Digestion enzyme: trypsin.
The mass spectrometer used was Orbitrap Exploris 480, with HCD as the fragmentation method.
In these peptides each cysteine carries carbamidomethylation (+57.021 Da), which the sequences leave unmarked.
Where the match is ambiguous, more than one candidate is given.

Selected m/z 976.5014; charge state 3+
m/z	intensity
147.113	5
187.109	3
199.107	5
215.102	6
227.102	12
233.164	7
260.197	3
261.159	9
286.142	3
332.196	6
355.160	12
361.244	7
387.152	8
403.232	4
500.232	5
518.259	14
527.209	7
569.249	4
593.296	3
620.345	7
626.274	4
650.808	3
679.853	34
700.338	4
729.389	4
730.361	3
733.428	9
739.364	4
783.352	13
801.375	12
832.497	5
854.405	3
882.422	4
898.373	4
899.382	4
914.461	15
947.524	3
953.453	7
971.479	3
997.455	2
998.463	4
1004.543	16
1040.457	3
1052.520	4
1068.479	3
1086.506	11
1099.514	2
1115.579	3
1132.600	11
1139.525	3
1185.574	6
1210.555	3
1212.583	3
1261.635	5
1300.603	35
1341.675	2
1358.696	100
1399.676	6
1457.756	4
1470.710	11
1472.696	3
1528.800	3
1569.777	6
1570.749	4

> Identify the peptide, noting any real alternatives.
  LFAADPDALGDVDVAVPEQGDVICVTLK (90%)

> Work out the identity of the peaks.
y12 (1358.696), b13 (1300.603), y12^2 (679.853), y9 (1004.543), b9 (914.461), b5 (518.259), int. PE (227.102), int. PEQ (355.160), b8 (801.375), b11 (1086.506), y10 (1132.600), b15 (1470.710), y6 (733.428), b2 (261.159), int. GDVD (387.152), y3 (361.244), y5 (620.345), a2 (233.164), int. PEQGD (527.209), b3 (332.196), b14 (1399.676), b12 (1185.574), b16 (1569.777), int. DV (215.102), int. PE-CO (199.107), y7 (832.497), y1 (147.113), y11 (1261.635), b4 (403.232), y13^2 (729.389), int. PEQGDV (626.274), y13 (1457.756), y2 (260.197), y8 (947.524), int. DV-CO (187.109), y14 (1528.800), b10 (971.479), y10-NH3 (1115.579), y12-NH3 (1341.675)

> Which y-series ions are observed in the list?
y1, y2, y3, y5, y6, y7, y8, y9, y10, y11, y12, y13 and y14.